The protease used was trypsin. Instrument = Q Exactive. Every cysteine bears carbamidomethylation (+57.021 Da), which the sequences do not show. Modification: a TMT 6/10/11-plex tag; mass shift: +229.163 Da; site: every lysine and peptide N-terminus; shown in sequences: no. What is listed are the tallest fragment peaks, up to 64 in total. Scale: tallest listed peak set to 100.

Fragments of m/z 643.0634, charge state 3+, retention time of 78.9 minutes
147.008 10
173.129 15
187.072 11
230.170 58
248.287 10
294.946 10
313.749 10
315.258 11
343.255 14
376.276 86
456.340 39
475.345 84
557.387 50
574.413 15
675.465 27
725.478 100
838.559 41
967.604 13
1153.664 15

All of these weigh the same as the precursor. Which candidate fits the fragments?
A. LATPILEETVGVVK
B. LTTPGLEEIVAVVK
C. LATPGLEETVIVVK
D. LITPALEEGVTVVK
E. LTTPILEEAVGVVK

Which one? D, LITPALEEGVTVVK. Matched b and y ion counts: 7 for A, 4 for B, 4 for C, 11 for D and 4 for E.

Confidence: confident, 99%
Annotated peaks:
- 725.478: b5
- 376.276: y1
- 475.345: y2
- 230.170: intact tag
- 557.387: b3
- 838.559: b6
- 456.340: b2
- 675.465: y4
- 1153.664: b9
- 574.413: y3
- 343.255: b1
- 967.604: b7
- 315.258: a1
- 187.072: internal EG